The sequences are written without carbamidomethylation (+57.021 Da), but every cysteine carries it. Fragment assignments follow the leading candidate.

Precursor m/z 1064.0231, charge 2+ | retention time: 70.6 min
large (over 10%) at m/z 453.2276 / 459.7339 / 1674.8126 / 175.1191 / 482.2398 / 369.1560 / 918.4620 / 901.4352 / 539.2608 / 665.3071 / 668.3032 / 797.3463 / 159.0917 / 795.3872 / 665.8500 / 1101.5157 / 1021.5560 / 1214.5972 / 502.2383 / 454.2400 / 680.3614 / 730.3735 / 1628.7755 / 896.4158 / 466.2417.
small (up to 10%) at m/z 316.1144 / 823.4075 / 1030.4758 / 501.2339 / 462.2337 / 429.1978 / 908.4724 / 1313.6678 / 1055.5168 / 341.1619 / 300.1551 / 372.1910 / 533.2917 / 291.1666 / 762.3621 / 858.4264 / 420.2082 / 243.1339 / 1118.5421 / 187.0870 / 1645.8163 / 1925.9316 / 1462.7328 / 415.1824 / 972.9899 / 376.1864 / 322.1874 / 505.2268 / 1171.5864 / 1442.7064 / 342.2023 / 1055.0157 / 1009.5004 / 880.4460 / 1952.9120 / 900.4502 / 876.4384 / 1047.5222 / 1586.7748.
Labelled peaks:
175.1191 y1 +R
322.1874 y2 +F
453.2276 y3 +M
665.3071 y5 +PD
918.4620 y7 +PR
1118.5421 y9 +AE
665.8500 y11++ +VL
730.3735 y12++ +E
823.4075 y14++ +GE
972.9899 y16++ +WL
369.1560 b3 +(-17.03)-QAW
482.2398 b4 +L
539.2608 b5 +G
668.3032 b6 +E
797.3463 b7 +E
896.4158 b8 +V
1009.5004 b9 +L
1462.7328 b13
1674.8126 b15 +PD
1952.9120 b17 +MF
900.4502 y7-H2O
901.4352 y7-NH3
1030.4758 y8-NH3
1101.5157 y9-NH3
1214.5972 y10-NH3
1313.6678 y11-NH3
1442.7064 y12-NH3
1628.7755 y14-NH3
341.1619 a3
1055.0157 parent-H2O++
1055.5168 parent-NH3++
300.1551 LGE internal
316.1144 GEE internal
342.2023 EVL internal
415.1824 GEEV internal
429.1978 LGEE internal
454.2400 AEPR internal
466.2417 PRPD internal
159.0917 Imm-W
Leading candidate: (-17.03)-QAWLGEEVLAEPRPDMFR
Certainty: secure, 99%
Chemical formula: C96H143N25O28S | Mass error: +2.9 ppm | Share of listed intensity explained: 70% | Organism: Homo sapiens

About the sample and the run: The sample was sourced from Homo sapiens. Conditions of this sample: clinical group: histologically normal; time: adult; material: CD4+ T cells; extract: basic reversed-phase peptide fractionation; method: basic reversed-phase fractionation, LTQ Orbitrap Elite; fraction: 12. The proteins underwent trypsin digestion. Ions fragmented via HCD.